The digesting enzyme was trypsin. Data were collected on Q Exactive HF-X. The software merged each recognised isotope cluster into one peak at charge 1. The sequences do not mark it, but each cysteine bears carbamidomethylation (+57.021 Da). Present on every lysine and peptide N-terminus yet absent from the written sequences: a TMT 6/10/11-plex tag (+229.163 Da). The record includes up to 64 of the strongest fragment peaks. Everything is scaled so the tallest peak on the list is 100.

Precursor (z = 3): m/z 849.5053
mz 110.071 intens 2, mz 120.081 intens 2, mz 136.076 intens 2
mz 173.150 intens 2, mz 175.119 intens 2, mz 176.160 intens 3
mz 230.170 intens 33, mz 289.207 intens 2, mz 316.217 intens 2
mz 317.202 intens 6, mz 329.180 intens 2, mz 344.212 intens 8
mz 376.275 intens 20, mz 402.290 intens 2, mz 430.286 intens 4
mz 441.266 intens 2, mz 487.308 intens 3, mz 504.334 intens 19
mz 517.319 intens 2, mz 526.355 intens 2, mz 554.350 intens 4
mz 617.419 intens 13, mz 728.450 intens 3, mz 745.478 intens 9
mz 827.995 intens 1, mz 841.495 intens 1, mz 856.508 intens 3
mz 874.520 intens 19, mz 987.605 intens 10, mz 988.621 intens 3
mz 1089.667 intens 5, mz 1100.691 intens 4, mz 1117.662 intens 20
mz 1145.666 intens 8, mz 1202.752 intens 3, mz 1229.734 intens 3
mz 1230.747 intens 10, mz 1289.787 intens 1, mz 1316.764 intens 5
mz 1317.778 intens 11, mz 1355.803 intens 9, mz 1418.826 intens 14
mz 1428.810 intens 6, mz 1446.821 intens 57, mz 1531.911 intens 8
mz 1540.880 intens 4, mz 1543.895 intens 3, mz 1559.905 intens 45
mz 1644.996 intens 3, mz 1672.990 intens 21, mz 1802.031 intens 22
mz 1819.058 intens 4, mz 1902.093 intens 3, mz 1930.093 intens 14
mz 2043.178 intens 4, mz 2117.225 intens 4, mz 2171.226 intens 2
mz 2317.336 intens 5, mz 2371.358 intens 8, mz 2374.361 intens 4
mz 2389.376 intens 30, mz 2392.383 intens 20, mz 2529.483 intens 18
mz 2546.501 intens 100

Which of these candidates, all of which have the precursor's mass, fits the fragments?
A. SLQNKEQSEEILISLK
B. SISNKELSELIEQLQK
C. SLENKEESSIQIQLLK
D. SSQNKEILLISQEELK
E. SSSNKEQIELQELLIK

Answer: B
b and y ion matches: 5 for A, 24 for B, 5 for C, 4 for D and 4 for E.

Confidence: 0.99
Peak labels:
ion	m/z
y1	376.275
y2	504.334
y3	617.419
y4	745.478
y5	874.520
y6	987.605
y7	1100.691
y8	1229.734
y9	1316.764
y14	2117.225
b1	317.202
b2	430.286
b3	517.319
b5	988.621
b6	1117.662
b7	1230.747
b8	1317.778
b9	1446.821
b10	1559.905
b11	1672.990
b12	1802.031
b13	1930.093
b14	2043.178
b15	2171.226
y2-NH3	487.308
y4-NH3	728.450
y5-H2O	856.508
y11-H2O	1540.880
b9-H2O	1428.810
b11-H2O(2+)	827.995
a1	289.207
a2	402.290
a6	1089.667
a7	1202.752
a8	1289.787
a9	1418.826
a10	1531.911
a11	1644.996
a13	1902.093
precursor	2546.501
intact tag	230.170